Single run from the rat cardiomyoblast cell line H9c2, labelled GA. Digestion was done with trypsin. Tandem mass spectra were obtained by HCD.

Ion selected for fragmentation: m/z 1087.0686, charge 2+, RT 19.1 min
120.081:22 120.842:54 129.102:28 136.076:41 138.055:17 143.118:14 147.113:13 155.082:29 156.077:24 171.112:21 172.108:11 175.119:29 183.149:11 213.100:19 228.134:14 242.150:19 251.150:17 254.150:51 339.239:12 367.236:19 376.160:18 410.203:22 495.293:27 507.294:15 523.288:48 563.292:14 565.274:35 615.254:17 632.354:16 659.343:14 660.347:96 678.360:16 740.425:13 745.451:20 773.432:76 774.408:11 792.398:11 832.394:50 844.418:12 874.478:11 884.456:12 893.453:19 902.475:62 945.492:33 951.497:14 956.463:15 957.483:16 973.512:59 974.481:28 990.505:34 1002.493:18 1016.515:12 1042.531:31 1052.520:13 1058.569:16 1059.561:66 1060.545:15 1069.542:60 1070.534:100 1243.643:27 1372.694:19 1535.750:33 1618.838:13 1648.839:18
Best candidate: GLTPGVIYEGQLISIQQYGH, 99%
PTMs: none
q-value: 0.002
Neutral mass: 2172.123 Da
Cleavage: one end was not made by the enzyme
Residues whose order the peaks leave open: G1-L2, P4-V6, G10-Q11, S14-Q17
Peak labels: 156.077: y1, 213.100: y2, 376.160: y3, 832.394: y7, 945.492: y8, 1058.569: y9, 1243.643: y11, 1372.694: y12, 1535.750: y13, 1648.839: y14, 951.497: y17(2+), 171.112: b2, 615.254: y5-NH3, 254.150: b3-H2O, 507.294: b6-H2O, 143.118: a2, 367.236: int(PGVI), 659.343: int(PGVIYE), 136.076: Y immonium